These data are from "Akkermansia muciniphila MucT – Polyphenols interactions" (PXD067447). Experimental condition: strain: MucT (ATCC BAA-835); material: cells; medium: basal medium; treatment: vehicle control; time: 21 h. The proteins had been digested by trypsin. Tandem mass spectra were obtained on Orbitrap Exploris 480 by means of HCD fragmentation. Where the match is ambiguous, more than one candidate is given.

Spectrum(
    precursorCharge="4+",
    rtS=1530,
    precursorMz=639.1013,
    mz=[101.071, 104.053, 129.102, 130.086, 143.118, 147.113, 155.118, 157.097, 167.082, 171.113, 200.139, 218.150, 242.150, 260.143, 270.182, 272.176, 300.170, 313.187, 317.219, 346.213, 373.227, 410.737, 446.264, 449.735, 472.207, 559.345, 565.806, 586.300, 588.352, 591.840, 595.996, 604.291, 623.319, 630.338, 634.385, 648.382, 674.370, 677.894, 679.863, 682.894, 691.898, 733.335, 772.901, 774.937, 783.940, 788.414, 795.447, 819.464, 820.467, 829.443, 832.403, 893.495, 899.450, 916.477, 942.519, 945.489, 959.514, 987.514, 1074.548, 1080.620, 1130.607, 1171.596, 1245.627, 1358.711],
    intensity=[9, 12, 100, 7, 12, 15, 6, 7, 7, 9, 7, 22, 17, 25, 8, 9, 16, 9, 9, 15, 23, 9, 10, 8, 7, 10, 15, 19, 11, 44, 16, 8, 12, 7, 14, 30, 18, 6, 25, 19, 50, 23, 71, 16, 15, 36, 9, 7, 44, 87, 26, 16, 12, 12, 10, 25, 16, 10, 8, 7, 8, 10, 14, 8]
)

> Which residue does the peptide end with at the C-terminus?
It is lysine (K).

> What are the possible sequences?
GLAAKFPVRGANLSPSAQNDLEVAK [99%]

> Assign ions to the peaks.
[(129.10, "y1-18"), (691.90, "b14(2+)"), (591.84, "b12(2+)"), (788.41, "y7"), (648.38, "b13(2+)"), (218.15, "y2"), (586.30, "y11(2+)"), (682.89, "b14-18(2+)"), (674.37, "y6"), (242.15, "b3"), (774.94, "b16-18(2+)"), (783.94, "b16(2+)"), (147.11, "y1"), (916.48, "y8"), (899.45, "y8-17"), (143.12, "a2"), (588.35, "b6"), (559.35, "y5"), (446.26, "y4"), (987.51, "y9"), (1171.60, "y11"), (313.19, "b4"), (101.07, "Imm-Q"), (317.22, "y3"), (171.11, "b2"), (449.74, "y8-18(2+)"), (1074.55, "y10"), (130.09, "y1-17"), (200.14, "y2-18"), (472.21, "int. NDLE"), (819.46, "b17(2+)")]
Further peaks fit a co-eluting peptide: MKIWLDGKLVEQEEAK (3+), giving b2 260.14, b3 373.23, y5 604.29, y6 733.34, y7 832.40, y8 945.49, y10 1130.61, y11 1245.63, y12 1358.71